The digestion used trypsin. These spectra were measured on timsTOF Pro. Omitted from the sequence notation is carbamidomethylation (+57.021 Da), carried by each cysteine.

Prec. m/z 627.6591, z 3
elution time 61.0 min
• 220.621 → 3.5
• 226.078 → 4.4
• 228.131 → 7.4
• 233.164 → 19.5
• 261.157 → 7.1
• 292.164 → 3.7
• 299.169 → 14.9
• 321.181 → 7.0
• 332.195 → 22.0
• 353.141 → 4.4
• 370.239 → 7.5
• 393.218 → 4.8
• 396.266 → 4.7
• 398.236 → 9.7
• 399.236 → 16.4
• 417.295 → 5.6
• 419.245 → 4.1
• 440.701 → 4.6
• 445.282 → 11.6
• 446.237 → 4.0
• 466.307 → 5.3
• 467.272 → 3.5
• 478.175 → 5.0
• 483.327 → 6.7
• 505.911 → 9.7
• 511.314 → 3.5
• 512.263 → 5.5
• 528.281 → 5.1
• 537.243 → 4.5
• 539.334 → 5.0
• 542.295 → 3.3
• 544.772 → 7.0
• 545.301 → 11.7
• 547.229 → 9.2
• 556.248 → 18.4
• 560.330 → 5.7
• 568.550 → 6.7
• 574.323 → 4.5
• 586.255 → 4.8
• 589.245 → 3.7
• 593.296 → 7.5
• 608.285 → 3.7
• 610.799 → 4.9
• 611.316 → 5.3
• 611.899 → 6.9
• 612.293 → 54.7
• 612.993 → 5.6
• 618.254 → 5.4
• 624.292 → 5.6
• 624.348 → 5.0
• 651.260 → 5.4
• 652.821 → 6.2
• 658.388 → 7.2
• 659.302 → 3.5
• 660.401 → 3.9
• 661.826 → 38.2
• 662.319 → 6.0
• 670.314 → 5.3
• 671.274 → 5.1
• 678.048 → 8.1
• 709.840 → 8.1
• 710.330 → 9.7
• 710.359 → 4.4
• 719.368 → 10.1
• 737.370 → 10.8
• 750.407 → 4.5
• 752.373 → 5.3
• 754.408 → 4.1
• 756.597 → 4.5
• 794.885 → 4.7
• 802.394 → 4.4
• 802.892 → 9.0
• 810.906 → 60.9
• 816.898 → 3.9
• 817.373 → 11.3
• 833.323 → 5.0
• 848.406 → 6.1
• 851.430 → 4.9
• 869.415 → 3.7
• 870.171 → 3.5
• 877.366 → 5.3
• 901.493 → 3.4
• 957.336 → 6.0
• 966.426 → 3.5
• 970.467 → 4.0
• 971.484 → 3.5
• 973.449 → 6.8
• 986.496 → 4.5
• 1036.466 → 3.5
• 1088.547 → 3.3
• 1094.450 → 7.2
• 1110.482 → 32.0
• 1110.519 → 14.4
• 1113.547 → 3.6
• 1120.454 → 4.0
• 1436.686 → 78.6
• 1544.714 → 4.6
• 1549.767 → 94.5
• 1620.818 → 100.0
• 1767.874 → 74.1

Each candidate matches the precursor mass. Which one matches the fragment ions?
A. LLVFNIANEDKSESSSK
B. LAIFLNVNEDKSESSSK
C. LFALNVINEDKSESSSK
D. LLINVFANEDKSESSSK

Selected: C, LFALNVINEDKSESSSK.

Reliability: 99%
Peak identities:
y3 321.18
y5 537.24
y6 624.29
y7 752.37
y10 1110.48
y11++ 612.29
y12++ 661.83
y13 1436.69
y14 1549.77
y15 1620.82
y15++ 810.91
y16 1767.87
b2 261.16
b3 332.20
b4 445.28
b6 658.39
b13++ 737.37
y10-NH3++ 547.23
y12-H2O++ 652.82
y13-H2O++ 709.84
y13-NH3++ 710.33
y15-NH3++ 802.39
b5-NH3 542.30
a2 233.16
int. ALN 299.17
int. FALN 446.24